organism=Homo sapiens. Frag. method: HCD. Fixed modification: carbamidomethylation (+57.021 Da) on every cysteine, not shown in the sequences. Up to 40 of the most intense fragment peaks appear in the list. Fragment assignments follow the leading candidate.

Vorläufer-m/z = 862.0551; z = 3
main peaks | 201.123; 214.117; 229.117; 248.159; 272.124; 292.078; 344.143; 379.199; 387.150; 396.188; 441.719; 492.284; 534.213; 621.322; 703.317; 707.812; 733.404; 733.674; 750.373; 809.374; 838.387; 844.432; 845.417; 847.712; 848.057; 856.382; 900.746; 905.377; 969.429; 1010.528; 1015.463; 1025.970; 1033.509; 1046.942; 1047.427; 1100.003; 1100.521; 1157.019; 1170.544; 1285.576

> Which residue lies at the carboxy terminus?
Residue: lysine (K).

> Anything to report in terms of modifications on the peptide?
Yes, as follows: carbamylation on the N-terminus.

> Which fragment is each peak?
y2 (248.159), y3 (379.199), y4 (492.284), y5 (621.322), y6 (750.373), y8 (1010.528), y9 (1170.544), y10 (1285.576), y14(2+) (905.377), y15(2+) (969.429), y16(2+) (1025.970), y18(2+) (1157.019), y19(3+) (809.374), b2 (272.124), b3 (387.150), b4 (534.213), b11(2+) (707.812), b16(2+) (1046.942), y11-NH3(2+) (703.317), b8-H2O (1015.463), p-NH3(3+) (856.382), int(ID-CO) (201.123), int(ID) (229.117)

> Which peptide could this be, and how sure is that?
(+43.01)-DIDFLKEEEHDCFLEEIMTK, secure